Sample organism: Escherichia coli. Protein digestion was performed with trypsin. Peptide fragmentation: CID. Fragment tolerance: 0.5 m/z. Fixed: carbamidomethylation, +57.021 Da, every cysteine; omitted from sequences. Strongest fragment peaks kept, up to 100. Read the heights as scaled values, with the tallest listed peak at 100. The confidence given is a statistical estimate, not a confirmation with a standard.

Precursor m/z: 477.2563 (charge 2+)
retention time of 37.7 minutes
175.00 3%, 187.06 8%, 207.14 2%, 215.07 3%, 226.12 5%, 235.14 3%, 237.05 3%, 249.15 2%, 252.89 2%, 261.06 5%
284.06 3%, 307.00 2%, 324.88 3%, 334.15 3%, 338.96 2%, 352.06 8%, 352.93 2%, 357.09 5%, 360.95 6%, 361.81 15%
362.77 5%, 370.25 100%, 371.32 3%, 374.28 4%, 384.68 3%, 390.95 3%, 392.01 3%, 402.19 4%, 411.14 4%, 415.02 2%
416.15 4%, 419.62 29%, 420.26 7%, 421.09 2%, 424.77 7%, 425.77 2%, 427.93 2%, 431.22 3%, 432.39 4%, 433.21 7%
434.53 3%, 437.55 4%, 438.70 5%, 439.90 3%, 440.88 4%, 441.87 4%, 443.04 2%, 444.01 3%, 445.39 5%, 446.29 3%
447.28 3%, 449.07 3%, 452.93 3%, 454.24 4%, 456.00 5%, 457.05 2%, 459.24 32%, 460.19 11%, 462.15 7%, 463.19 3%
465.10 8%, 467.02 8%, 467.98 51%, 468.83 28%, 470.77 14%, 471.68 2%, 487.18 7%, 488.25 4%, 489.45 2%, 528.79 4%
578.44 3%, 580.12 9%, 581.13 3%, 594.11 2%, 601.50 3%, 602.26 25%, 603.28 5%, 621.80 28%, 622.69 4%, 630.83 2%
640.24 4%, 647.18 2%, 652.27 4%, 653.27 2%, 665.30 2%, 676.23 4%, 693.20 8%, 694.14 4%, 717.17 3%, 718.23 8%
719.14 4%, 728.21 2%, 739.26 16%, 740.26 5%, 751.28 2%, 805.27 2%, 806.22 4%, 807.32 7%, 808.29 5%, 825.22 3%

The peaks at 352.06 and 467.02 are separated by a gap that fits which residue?
The separation is 114.96, consistent with aspartate (D) at residue mass 115.03.

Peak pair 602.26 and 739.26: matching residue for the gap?
Subtraction gives 137.00, which matches the residue mass of histidine (H) (137.06).

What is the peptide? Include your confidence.
DVHDILNK
Estimated probability: 99%
Close rivals: none

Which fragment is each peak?
261.06: y(2) | 487.18: y(4) | 602.26: y(5) | 739.26: y(6) | 370.25: y(6)++ | 419.62: y(7)++ | 215.07: b(2) | 352.06: b(3) | 467.02: b(4) | 580.12: b(5) | 693.20: b(6) | 807.32: b(7) | 357.09: y(3)-NH3 | 449.07: b(4)-H2O | 187.06: a(2) | 467.98: p-H2O++ | 352.93: b(3) iso1 | 581.13: b(5) iso1 | 603.28: y(5) iso1 | 694.14: b(6) iso1 | 740.26: y(6) iso1